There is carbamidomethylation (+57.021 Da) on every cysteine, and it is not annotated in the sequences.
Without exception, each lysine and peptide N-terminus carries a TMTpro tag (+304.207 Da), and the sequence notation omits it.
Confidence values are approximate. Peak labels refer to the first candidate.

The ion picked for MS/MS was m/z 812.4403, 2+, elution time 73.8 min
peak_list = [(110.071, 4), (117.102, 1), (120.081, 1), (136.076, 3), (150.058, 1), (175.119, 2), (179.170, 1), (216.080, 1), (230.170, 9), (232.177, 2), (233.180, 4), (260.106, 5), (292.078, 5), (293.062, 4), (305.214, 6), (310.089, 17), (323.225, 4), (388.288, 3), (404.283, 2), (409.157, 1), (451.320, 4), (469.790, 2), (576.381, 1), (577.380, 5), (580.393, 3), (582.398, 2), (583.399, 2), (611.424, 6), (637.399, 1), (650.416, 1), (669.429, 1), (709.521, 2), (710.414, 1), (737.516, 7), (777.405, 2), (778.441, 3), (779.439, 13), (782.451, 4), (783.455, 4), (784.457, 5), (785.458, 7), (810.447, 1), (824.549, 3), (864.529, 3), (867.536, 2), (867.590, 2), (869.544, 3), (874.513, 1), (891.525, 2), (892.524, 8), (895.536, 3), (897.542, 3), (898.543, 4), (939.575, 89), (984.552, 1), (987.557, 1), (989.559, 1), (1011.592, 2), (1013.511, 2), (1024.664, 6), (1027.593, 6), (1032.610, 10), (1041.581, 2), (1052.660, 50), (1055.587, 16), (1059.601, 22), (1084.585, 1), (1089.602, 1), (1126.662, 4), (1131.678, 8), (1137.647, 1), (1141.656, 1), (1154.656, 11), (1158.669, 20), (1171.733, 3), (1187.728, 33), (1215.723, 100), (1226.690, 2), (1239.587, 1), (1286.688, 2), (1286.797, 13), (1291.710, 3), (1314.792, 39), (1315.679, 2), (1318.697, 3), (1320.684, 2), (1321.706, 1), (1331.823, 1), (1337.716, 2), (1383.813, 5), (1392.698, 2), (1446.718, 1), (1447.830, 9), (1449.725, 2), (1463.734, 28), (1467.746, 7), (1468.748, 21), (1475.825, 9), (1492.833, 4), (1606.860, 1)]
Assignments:
1215.723: b5
939.575: b3
1052.660: b4
1314.792: b6
1187.728: a5
310.089: y2
1286.797: a6
737.516: b1
305.214: whole tag
1024.664: a4
292.078: y2-H2O
260.106: VC internal
136.076: imm Y
824.549: b2
709.521: a1
409.157: y3
150.058: y1
Matches:
1. KSDIYVCM (0.99)
Molecular formula: C59[13C]14H120N12[15N]4O20S2 | Matched intensity: 51% | Backbone bonds with an ion: 7 of 7 | Observed mass: 1622.866 Da | Cleavage: one end was not made by the enzyme

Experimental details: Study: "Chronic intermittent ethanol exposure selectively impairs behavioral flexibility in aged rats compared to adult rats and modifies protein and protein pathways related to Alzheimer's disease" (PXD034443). This sample is of Rattus norvegicus origin. Experimental condition: material: hippocampus; time: young adult (8 weeks old at start); tmt mix: ethanol gavage and water gavage rats; fraction: 7. The digestion used trypsin. MS instrument: Q Exactive HF.